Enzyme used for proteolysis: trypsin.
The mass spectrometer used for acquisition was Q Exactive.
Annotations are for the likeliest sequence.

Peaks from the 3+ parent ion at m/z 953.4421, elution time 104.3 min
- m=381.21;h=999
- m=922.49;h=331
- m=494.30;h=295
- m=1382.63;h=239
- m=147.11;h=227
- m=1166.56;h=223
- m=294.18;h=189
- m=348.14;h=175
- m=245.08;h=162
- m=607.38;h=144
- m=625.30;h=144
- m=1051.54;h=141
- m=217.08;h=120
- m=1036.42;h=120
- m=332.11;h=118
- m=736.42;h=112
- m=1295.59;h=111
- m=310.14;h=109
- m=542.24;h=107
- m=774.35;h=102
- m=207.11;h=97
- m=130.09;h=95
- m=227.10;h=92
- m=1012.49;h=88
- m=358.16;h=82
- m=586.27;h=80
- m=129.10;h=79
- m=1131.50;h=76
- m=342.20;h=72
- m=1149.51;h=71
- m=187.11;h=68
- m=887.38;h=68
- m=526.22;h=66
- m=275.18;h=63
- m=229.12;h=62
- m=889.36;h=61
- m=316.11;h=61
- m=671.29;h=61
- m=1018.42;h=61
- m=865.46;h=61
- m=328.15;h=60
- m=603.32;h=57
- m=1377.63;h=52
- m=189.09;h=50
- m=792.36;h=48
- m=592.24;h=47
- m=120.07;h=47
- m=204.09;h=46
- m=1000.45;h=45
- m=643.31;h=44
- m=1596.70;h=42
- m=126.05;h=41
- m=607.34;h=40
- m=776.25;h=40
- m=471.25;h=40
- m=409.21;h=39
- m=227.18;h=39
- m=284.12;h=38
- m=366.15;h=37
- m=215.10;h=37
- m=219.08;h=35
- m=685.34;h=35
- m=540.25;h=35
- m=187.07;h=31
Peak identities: 381.21 (y(3)); 922.49 (y(8)); 494.30 (y(4)); 1382.63 (y(12)); 147.11 (y(1)); 1166.56 (y(10)); 294.18 (y(2)); 348.14 (b(3)-H2O); 245.08 (int. DE); 607.38 (y(5)); 1051.54 (y(9)); 217.08 (int. SE); 1036.42 (b(9)); 332.11 (int. SED); 736.42 (y(6)); 1295.59 (y(11)); 310.14 (int. PET-H2O); 542.24 (int. PETVD); 774.35 (b(7)-H2O); 130.09 (y(1)-NH3); 227.10 (int. PE); 358.16 (int. DEI); 129.10 (y(1)-H2O); 1131.50 (b(10)-H2O); 342.20 (int. ILD); 1149.51 (b(10)); 187.11 (int. VS); 229.12 (int. LD); 316.11 (int. EGE); 671.29 (int. PETVDE); 1018.42 (b(9)-H2O); 865.46 (y(7)); 328.15 (int. PET); 1377.63 (b(12)); 189.09 (int. SE-CO); 792.36 (b(7)); 592.24 (b(5)); 471.25 (int. DEIL); 227.18 (int. IL); 366.15 (b(3)); 215.10 (int. VD); 219.08 (b(2)); 187.07 (int. EG)
First choice: MSFPETVDEILDVSEDEGEELISFK
Certainty: high, 99%
Molecular formula: C125H192N26O48S | Calculated monoisotopic mass: 2857.3103 Da | Precursor mass error: -2.0 ppm | Explained intensity: 82% | Backbone bonds with an ion: 19 of 24